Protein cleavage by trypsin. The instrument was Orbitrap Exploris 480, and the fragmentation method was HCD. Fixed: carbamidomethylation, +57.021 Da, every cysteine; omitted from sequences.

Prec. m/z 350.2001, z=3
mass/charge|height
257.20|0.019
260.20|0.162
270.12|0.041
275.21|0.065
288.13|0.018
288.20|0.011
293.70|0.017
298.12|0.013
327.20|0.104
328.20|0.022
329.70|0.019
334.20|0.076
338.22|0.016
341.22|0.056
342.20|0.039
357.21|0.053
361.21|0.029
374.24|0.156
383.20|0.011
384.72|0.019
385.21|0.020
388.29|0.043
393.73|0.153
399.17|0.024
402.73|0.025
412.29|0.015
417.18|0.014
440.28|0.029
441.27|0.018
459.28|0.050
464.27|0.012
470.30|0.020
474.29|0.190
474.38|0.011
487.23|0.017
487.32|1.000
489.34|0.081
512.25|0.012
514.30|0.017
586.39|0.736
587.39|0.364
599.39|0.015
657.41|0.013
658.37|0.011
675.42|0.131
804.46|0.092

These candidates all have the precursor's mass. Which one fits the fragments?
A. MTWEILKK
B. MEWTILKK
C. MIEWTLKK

Choice C, MIEWTLKK.

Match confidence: 99%
Peaks accounted for: 393.73 is y6-H2O^2+, 675.42 is y5, 804.46 is y6, 489.34 is y4, 275.21 is y2, 459.28 is y7^2+, 388.29 is y3, 402.73 is y6^2+, 257.20 is y2-H2O, 329.70 is y5-NH3^2+, 338.22 is y5^2+, 657.41 is y5-H2O